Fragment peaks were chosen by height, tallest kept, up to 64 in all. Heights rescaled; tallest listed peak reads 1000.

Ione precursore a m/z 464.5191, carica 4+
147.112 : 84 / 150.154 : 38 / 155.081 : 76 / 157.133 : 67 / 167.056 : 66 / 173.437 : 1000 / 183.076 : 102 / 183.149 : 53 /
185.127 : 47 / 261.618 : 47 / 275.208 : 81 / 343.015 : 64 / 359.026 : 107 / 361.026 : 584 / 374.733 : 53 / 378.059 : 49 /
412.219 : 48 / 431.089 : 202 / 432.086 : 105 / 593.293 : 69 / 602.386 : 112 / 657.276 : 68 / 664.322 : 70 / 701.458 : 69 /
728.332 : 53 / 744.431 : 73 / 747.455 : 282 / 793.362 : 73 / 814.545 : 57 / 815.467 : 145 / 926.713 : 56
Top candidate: ANKPIETTGELVDVIKK
Chance of being right: 90%
Next best: -
Modifications: none | Molecular formula: C82H143N21O27 | Precursor mass error: +0.6 ppm | Explained intensity: 10% | Bonds covered: 5 of 16 | Protein match: Ribosomal RNA small subunit methyltransferase H (rsmH, Q182Z2) | Organism: Clostridioides difficile | Observed mass: 1854.047 Da
Ions assigned: 147.11 [y1] | 275.21 [y2] | 602.39 [y5] | 701.46 [y6] | 814.55 [y7]

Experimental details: Sampled organism(s): Clostridioides difficile 630. Conditions of this sample: strain: 630; material: cell lysate; extract: RNA-bait pull-down eluate (streptavidin beads). Protease for the digest: trypsin. Spectra from Orbitrap Fusion, fragmentation method HCD.